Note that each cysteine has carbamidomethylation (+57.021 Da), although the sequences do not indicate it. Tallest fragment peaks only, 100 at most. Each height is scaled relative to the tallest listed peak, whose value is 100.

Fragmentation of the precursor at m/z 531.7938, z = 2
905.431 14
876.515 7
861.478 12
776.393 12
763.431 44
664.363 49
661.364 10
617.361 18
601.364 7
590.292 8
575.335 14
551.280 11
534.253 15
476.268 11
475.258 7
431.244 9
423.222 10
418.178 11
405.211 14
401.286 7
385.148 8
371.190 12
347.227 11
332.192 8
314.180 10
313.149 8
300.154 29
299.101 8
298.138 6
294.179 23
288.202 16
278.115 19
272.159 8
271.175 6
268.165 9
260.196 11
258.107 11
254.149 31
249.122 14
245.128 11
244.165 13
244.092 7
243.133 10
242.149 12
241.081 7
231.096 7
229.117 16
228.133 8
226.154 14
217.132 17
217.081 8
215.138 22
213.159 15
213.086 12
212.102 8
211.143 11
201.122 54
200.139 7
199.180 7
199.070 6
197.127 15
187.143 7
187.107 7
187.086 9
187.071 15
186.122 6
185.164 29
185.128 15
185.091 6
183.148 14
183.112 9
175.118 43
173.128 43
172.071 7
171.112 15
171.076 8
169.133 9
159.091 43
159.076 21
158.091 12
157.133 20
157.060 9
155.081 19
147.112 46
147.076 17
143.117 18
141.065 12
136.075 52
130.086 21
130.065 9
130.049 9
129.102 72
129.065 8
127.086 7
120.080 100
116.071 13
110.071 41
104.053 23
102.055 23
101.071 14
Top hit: ADIVLQEFK, confident
Modifications: none
Formula: C49H79N11O15
Calculated mass: 1061.5757 Da
Protein match: Beta-parvin-like (LOC116288996, A0A6P8HGM1)
Residues: 141-149
Precursor neutral mass: 1061.573 Da
Order taken from the database: A1-D2
Peaks accounted for:
- y1, 147.112
- y2, 294.179
- y3, 423.222
- y4, 551.280
- y5, 664.363
- y6, 763.431
- y7, 876.515
- b2, 187.071
- b3, 300.154
- y1-H2O, 129.102
- y1-NH3, 130.086
- y3-H2O, 405.211
- y4-NH3, 534.253
- a2, 159.076
- a3, 272.159
- internal LQE, 371.190
- imm(Q), 101.071
- imm(E), 102.055
- imm(F), 120.080

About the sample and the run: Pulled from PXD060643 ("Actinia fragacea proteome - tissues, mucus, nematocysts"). In terms of species, the sample is from Actinia fragacea. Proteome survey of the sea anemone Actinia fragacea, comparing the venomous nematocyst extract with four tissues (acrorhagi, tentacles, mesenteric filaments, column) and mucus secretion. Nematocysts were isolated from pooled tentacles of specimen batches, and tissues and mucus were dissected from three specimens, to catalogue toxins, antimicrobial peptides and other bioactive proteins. The sample: extract: SDT buffer protein extract, trypsin digest. The proteins underwent trypsin digestion. Instrument: Q Exactive HF (fragmentation by HCD).